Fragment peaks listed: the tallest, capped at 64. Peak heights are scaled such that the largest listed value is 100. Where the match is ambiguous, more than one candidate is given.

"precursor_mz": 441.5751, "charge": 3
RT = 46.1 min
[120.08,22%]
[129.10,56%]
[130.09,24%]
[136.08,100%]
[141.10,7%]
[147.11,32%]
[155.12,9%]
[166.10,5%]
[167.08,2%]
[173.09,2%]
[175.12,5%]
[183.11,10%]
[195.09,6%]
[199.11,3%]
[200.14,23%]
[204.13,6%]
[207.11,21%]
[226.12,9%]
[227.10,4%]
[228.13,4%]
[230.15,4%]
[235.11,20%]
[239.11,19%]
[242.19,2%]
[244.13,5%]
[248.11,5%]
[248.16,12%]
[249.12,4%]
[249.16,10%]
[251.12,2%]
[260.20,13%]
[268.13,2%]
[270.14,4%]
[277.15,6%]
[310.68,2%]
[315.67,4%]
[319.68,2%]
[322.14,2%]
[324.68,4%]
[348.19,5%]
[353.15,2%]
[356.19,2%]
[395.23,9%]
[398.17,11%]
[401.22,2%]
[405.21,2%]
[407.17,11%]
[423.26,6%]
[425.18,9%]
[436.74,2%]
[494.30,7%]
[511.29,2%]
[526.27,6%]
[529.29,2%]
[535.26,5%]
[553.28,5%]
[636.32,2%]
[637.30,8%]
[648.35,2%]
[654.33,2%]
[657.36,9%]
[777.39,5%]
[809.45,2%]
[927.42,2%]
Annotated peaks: 147.11 = y1, 260.20 = y2, 423.26 = y3, 494.30 = y4, 657.36 = y5, 239.11 = b2, 425.18 = b4, 553.28 = b5, 129.10 = y1-H2O, 130.09 = y1-NH3, 242.19 = y2-H2O, 407.17 = b4-H2O, 535.26 = b5-H2O, 268.13 = b5-H2O^2+, 648.35 = b6-H2O, 324.68 = b6-H2O^2+, 173.09 = internal-TA, 207.11 = internal-YA-CO, 235.11 = internal-YA, 244.13 = internal-DK, 249.16 = internal-LY-CO, 277.15 = internal-LY, 348.19 = internal-LYA, 398.17 = internal-YAY, 136.08 = imm Y
Proposed peptide: HTADKLYAYLK
ID confidence: almost certain
Modifications: none; Elemental formula: C62H95N15O17; Theoretical neutral mass: 1321.7030 Da; Precursor mass error: +0.3 ppm; Share of listed intensity explained: 65%; Source protein: Transcriptional regulator MntR (TDE_0114, Q73RH4); Species: Treponema denticola; Measured neutral mass: 1321.703 Da; Stretches of unproven order: H1-T2, A3-D4

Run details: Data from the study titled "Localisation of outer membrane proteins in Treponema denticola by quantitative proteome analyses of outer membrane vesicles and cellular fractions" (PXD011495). The biological material was derived from Treponema denticola ATCC 35405. The sample: strain: ATCC 35405. The proteins were cleaved with trypsin. Tandem mass spectra were obtained on Q Exactive.